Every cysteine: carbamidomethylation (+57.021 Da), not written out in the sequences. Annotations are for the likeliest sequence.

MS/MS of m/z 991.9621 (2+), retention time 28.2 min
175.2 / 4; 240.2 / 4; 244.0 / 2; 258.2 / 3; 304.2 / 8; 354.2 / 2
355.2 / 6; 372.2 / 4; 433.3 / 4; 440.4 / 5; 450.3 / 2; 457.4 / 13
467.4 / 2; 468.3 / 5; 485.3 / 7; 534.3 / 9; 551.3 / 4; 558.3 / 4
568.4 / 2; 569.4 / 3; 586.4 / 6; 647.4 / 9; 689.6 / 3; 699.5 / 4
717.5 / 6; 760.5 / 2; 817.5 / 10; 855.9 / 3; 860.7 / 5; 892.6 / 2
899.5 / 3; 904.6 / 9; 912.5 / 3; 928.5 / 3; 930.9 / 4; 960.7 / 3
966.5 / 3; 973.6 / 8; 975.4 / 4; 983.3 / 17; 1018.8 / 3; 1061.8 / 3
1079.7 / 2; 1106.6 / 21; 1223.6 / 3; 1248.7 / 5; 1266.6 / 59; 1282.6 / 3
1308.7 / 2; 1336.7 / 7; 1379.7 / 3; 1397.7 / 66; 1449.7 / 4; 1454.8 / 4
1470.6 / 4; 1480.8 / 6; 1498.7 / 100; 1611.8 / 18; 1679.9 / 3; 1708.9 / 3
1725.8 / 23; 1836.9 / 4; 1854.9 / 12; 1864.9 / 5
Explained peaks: 1498.7 y13, 1397.7 y12, 1266.6 y11, 1725.8 y15, 1106.6 y10, 1611.8 y14, 983.3 precursor-H2O²⁺, 457.4 a4, 1854.9 y16, 817.5 y7, 647.4 y5, 534.3 y4, 904.6 y8, 973.6 y9-H2O, 304.2 y2, 485.3 b4, 1336.7 b12, 1480.8 y13-H2O, 717.5 b6, 586.4 b5, 355.2 b3-NH3, 1248.7 y11-H2O, 468.3 b4-NH3, 1449.7 b13, 1836.9 y16-H2O, 372.2 b3, 558.3 a5, 240.2 b2-H2O, 975.4 b8-NH3, 433.3 y3, 175.2 y1, 1223.6 b11, 569.4 b5-NH3, 1379.7 y12-H2O, 1708.9 y15-NH3, 1679.9 b15, 258.2 b2, 760.5 y6, 1079.7 b9, 354.2 b3-H2O, 467.4 b4-H2O, 568.4 b5-H2O, 1308.7 a12
Plausible peptides:
#1 KENITMCDSSGIITEER (high, 99%)
Modifications: only the fixed ones; Chemical formula: C79H135N23O32S2; Mass error: +0.6 ppm; Backbone bonds with an ion: 15 of 16; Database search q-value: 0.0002; Order taken from the database: D8-S9

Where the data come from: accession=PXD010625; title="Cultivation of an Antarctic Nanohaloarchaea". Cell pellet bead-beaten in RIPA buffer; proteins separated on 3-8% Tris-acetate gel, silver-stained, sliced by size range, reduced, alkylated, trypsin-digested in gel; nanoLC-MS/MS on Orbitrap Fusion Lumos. Conditions of this sample: run type: fraction series; organism: Candidatus Nanohaloarchaeum antarcticus with Halorubrum lacusprofundi (enrichment co-culture); material: cells (whole cell protein extract); extract: SDS-PAGE gel slice, in-gel trypsin digest; fraction: gel slice 95-175 kDa. Proteins were proteolysed with trypsin. MS used: Orbitrap Fusion Lumos. Low-resolution MS/MS; allow 0.5 m/z on fragment masses.